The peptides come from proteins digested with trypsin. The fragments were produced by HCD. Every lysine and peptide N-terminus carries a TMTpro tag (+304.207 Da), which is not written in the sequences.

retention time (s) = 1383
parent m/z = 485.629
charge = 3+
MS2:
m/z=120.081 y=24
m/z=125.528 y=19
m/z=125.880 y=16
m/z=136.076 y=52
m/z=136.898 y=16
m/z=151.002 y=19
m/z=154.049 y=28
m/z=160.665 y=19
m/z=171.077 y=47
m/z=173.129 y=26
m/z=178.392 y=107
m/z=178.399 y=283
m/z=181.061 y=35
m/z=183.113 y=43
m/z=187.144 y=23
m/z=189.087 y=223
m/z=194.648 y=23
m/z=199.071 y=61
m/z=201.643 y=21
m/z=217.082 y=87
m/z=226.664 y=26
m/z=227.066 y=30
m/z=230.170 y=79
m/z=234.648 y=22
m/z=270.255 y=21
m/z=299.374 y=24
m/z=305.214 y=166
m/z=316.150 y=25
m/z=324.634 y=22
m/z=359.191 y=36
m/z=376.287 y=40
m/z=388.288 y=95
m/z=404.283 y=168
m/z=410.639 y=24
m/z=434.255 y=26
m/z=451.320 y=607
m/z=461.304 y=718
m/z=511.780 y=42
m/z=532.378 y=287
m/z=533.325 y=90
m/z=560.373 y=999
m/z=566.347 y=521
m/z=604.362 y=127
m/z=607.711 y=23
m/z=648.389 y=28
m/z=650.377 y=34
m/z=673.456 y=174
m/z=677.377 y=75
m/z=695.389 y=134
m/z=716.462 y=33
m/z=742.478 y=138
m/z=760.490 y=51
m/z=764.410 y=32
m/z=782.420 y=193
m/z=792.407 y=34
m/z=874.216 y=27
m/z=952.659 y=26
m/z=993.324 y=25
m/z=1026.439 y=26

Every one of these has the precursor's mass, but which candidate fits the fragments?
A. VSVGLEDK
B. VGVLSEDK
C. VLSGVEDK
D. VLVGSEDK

B fits best. Matched ions (b and y): 5 for A, 9 for B, 5 for C and 7 for D.

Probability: 99%
Peak assignments:
  560.373 b3
  461.304 b2
  451.320 y1
  566.347 y2
  532.378 a3
  189.087 int. SE-CO
  782.420 y4
  673.456 b4
  404.283 b1
  305.214 intact tag
  742.478 b5-H2O
  695.389 y3
  217.082 int. SE
  677.377 y3-H2O
  199.071 int. SE-H2O
  760.490 b5
  376.287 a1
  764.410 y4-H2O